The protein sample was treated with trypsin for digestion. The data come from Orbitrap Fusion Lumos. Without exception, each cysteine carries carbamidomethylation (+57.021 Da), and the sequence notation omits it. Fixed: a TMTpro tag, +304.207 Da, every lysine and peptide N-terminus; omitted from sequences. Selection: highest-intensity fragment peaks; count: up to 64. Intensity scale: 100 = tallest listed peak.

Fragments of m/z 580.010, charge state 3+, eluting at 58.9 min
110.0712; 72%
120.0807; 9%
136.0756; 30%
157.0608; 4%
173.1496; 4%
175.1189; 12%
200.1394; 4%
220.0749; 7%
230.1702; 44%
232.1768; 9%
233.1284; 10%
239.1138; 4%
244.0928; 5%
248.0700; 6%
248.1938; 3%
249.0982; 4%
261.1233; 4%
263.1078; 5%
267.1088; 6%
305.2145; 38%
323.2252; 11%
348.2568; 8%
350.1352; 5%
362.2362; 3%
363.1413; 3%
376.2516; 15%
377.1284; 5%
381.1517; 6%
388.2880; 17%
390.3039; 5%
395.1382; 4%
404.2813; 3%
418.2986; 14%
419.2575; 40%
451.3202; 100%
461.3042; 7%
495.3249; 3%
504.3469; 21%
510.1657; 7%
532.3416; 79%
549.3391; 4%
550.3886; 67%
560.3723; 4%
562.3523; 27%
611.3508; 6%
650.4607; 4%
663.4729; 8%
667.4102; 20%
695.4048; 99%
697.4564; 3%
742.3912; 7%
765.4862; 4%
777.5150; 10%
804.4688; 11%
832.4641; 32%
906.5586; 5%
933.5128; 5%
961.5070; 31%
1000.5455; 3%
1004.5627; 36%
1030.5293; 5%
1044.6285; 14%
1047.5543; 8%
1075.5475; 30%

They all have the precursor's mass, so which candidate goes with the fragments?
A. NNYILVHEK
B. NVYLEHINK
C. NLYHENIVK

Answer: C (NLYHENIVK). Matched b and y ions per candidate: 2 for A, 2 for B and 11 for C.

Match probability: 0.99
Peak annotations: 110.0712 H immonium, 136.0756 Y immonium, 239.1138 internal HE-28, 244.0928 internal EN, 249.0982 internal HE-18, 267.1088 internal HE, 305.2145 whole tag, 363.1413 internal HEN-18, 381.1517 internal HEN, 419.2575 b1, 451.3202 y1, 504.3469 a2, 532.3416 b2, 550.3886 y2, 663.4729 y3, 667.4102 a3, 695.4048 b3, 777.5150 y4, 804.4688 a4, 832.4641 b4, 906.5586 y5, 933.5128 a5, 961.5070 b5, 1047.5543 a6, 1075.5475 b6